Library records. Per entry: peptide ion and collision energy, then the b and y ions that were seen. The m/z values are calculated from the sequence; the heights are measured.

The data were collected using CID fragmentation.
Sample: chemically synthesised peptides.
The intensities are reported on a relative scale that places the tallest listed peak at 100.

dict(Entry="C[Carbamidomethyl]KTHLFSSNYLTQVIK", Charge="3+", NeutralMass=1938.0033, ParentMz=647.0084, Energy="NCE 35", ions=[(260.1969, 8, "y2"), (264.1234, 2, "b4 2+"), (289.1329, 3, "b2"), (320.6654, 15, "b5 2+"), (351.2314, 1, "y6 2+"), (359.2653, 8, "y3"), (390.1806, 3, "b3"), (394.1996, 32, "b6 2+"), (432.7631, 4, "y7 2+"), (437.7156, 18, "b7 2+"), (481.2317, 17, "b8 2+"), (487.3239, 14, "y4"), (489.7846, 4, "y8 2+"), (527.2395, 12, "b4"), (533.3006, 4, "y9 2+"), (538.2531, 34, "b9 2+"), (576.8166, 3, "y10 2+"), (588.3715, 71, "y5"), (619.7848, 100, "b10 2+"), (640.3235, 28, "b5"), (676.3268, 53, "b11 2+"), (701.4556, 89, "y6"), (706.8928, 8, "y12 2+"), (726.8506, 24, "b12 2+"), (775.4223, 5, "y13 2+"), (787.3920, 11, "b6"), (790.8799, 24, "b13 2+"), (825.9461, 9, "y14 2+"), (840.4141, 46, "b14 2+"), (864.5189, 50, "y7"), (874.4240, 8, "b7"), (889.9936, 2, "y15 2+"), (896.9562, 75, "b15 2+"), (961.4560, 7, "b8"), (978.5618, 23, "y8"), (1065.5939, 16, "y9"), (1075.4989, 5, "b9"), (1152.6259, 29, "y10"), (1238.5623, 2, "b10"), (1299.6943, 6, "y11")])

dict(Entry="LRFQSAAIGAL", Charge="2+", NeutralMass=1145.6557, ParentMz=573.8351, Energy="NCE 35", ions=[(203.1390, 7, "y2"), (260.1605, 25, "y3"), (270.1924, 1, "b2"), (373.2445, 20, "y4"), (387.7165, 1, "b7 2+"), (444.2816, 16, "y5"), (472.7693, 27, "b9 2+"), (508.2878, 100, "b10 2+"), (515.3188, 4, "y6"), (517.2931, 8, "y10 2+"), (545.3195, 35, "b4"), (602.3508, 4, "y7"), (632.3515, 4, "b5"), (703.3886, 14, "b6"), (730.4094, 2, "y8"), (774.4257, 26, "b7"), (877.4778, 4, "y9"), (887.5098, 74, "b8"), (944.5312, 13, "b9"), (1015.5684, 11, "b10"), (1033.5789, 1, "y10")])

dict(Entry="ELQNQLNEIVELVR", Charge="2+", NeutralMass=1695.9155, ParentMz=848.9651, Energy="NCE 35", ions=[(243.1339, 2, "b2"), (274.1874, 11, "y2"), (371.1925, 6, "b3"), (387.2714, 27, "y3"), (485.2354, 5, "b4"), (516.3140, 99, "y4"), (613.2940, 12, "b5"), (615.3824, 73, "y5"), (663.8724, 9, "y11 2+"), (726.3781, 14, "b6"), (727.9017, 41, "y12 2+"), (728.4665, 56, "y6"), (784.4437, 4, "y13 2+"), (840.4210, 16, "b7"), (857.5091, 31, "y7"), (969.4636, 9, "b8"), (971.5520, 100, "y8"), (1082.5476, 19, "b9"), (1084.6361, 87, "y9"), (1181.6161, 30, "b10"), (1212.6947, 25, "y10"), (1310.6587, 16, "b11"), (1326.7375, 41, "y11"), (1423.7427, 11, "b12"), (1522.8112, 35, "b13")])

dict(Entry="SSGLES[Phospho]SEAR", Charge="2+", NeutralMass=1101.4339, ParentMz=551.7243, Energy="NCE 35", ions=[(175.0713, 30, "b2"), (232.0928, 23, "b3"), (246.1561, 45, "y2"), (315.1182, 2, "y5 2+"), (345.1768, 48, "b4"), (375.1987, 24, "y3"), (379.6395, 14, "y6 2+"), (436.1815, 18, "y7 2+"), (462.2307, 33, "y4"), (474.2195, 40, "b5"), (508.2082, 37, "y9 2+"), (629.2291, 100, "y5"), (641.2178, 3, "b6"), (728.2498, 4, "b7"), (758.2717, 83, "y6"), (857.2924, 11, "b8"), (871.3557, 14, "y7"), (928.3295, 62, "b9"), (1015.4092, 1, "y9")])

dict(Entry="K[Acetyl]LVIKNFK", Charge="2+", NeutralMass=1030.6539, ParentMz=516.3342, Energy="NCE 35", ions=[(284.1969, 33, "b2"), (294.1812, 5, "y2"), (374.7394, 2, "y6 2+"), (383.2653, 50, "b3"), (408.2242, 14, "y3"), (431.2815, 3, "y7 2+"), (443.2815, 1, "b7 2+"), (496.3493, 8, "b4"), (536.3191, 23, "y4"), (624.4443, 2, "b5"), (649.4032, 50, "y5"), (738.4872, 7, "b6"), (748.4716, 100, "y6"), (861.5557, 10, "y7"), (885.5557, 16, "b7")])

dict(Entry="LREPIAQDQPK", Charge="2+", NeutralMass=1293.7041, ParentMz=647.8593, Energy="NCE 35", ions=[(244.1656, 23, "y2"), (270.1924, 6, "b2"), (372.2242, 13, "y3"), (399.2350, 9, "b3"), (400.2191, 2, "y7 2+"), (404.7374, 1, "b7 2+"), (462.2509, 2, "b8 2+"), (487.2511, 5, "y4"), (526.2802, 2, "b9 2+"), (574.8066, 2, "b10 2+"), (591.3173, 2, "y10 2+"), (609.3719, 16, "b5"), (615.3097, 7, "y5"), (680.4090, 9, "b6"), (686.3468, 10, "y6"), (799.4308, 1, "y7"), (808.4676, 13, "b7"), (896.4836, 22, "y8"), (923.4945, 100, "b8"), (1025.5262, 10, "y9"), (1051.5531, 82, "b9")])

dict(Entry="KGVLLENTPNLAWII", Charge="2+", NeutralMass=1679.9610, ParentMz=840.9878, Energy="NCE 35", ions=[(398.2762, 2, "b4"), (431.2653, 4, "y3"), (511.3603, 6, "b5"), (590.3402, 2, "b11 2+"), (615.3865, 2, "y5"), (625.8588, 12, "b12 2+"), (640.4028, 5, "b6"), (718.8984, 100, "b13 2+"), (754.4457, 4, "b7"), (775.4405, 95, "b14 2+"), (826.4822, 4, "y7"), (855.4935, 9, "b8"), (927.5298, 2, "y8"), (1041.5728, 3, "y9"), (1066.5891, 2, "b10"), (1170.6154, 2, "y10"), (1179.6732, 7, "b11"), (1250.7103, 22, "b12"), (1283.6995, 1, "y11"), (1436.7897, 8, "b13")])

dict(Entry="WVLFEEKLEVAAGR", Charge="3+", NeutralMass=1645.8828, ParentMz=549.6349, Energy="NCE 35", ions=[(232.1404, 2, "y2"), (237.1452, 1, "y5 2+"), (286.1550, 13, "b2"), (303.1775, 6, "y3"), (358.2085, 1, "y7 2+"), (374.2146, 11, "y4"), (399.2391, 4, "b3"), (422.2560, 1, "y8 2+"), (473.2831, 10, "y5"), (486.7773, 5, "y9 2+"), (523.2895, 2, "b8 2+"), (587.8108, 6, "b9 2+"), (602.3256, 4, "y6"), (624.8328, 25, "y11 2+"), (637.3450, 3, "b10 2+"), (672.8635, 3, "b11 2+"), (675.3501, 1, "b5"), (681.3748, 100, "y12 2+"), (708.3821, 1, "b12 2+"), (715.4097, 2, "y7"), (730.9090, 7, "y13 2+"), (804.3926, 1, "b6")])

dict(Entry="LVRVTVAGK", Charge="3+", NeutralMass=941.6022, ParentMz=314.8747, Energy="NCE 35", ions=[(147.1128, 10, "y1"), (185.1341, 24, "b3 2+"), (187.6235, 10, "y4 2+"), (204.1343, 5, "y2"), (213.1598, 10, "b2"), (234.6683, 5, "b4 2+"), (275.1714, 44, "y3"), (285.1921, 20, "b5 2+"), (287.6816, 7, "y6 2+"), (334.7263, 7, "b6 2+"), (365.7321, 100, "y7 2+"), (369.2609, 2, "b3"), (370.2449, 5, "b7 2+"), (374.2398, 22, "y4"), (398.7556, 5, "b8 2+"), (415.2664, 100, "y8 2+"), (468.3293, 5, "b4"), (475.2875, 2, "y5"), (569.3770, 10, "b5")])